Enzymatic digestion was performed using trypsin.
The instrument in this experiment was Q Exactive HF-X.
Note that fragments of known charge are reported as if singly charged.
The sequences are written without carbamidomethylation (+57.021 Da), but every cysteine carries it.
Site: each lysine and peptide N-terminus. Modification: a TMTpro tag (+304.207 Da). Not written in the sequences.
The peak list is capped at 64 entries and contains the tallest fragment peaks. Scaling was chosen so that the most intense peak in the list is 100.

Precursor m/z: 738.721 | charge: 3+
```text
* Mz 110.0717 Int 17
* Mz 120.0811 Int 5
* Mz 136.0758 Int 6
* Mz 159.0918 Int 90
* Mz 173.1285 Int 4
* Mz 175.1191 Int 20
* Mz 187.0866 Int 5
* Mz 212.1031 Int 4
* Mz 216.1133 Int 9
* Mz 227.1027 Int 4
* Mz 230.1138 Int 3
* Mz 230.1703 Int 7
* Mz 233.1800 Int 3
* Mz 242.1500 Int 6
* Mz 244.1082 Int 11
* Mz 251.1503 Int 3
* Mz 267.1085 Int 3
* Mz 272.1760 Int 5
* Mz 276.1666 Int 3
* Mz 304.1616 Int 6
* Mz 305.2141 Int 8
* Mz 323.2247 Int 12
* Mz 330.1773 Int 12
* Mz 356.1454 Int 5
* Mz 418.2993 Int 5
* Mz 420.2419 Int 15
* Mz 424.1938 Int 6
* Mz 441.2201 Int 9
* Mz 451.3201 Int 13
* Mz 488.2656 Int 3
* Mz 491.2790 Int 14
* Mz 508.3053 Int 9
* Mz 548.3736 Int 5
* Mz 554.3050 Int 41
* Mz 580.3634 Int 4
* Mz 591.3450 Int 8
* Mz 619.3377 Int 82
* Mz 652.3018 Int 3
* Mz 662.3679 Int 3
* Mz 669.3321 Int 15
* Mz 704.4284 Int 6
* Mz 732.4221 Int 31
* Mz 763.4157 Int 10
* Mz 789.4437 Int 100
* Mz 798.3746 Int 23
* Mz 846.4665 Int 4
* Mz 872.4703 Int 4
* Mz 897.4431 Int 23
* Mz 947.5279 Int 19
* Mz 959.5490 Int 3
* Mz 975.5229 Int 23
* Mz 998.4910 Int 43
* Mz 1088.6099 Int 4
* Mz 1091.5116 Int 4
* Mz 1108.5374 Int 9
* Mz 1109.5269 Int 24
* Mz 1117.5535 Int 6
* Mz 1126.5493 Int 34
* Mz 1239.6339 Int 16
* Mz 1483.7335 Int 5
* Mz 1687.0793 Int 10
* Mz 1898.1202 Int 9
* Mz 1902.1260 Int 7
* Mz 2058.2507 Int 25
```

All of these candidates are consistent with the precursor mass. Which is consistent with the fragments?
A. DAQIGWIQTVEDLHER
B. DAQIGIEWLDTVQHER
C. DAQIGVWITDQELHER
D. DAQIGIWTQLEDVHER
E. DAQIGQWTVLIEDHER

Choice A, DAQIGWIQTVEDLHER. Tally of matched b and y ions: 17 for A, 8 for B, 9 for C, 11 for D and 9 for E.

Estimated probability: 99%
Ion assignments: y1 175.1191 | y2 304.1616 | y3 441.2201 | y4 554.3050 | y5 669.3321 | y6 798.3746 | y7 897.4431 | y8 998.4910 | y9 1126.5493 | y10 1239.6339 | b1 420.2419 | b2 491.2790 | b3 619.3377 | b4 732.4221 | b5 789.4437 | b6 975.5229 | b7 1088.6099 | y3-17 424.1938 | y5-17 652.3018 | y9-18 1108.5374 | y9-17 1109.5269 | a3 591.3450 | a4 704.4284 | a6 947.5279 | int(QT-18) 212.1031 | int(GW-28) 216.1133 | int(QT) 230.1138 | int(QI) 242.1500 | int(GW) 244.1082 | int(LH) 251.1503 | int(HE) 267.1085 | immonium H 110.0717 | immonium W 159.0918 | tag ion 305.2141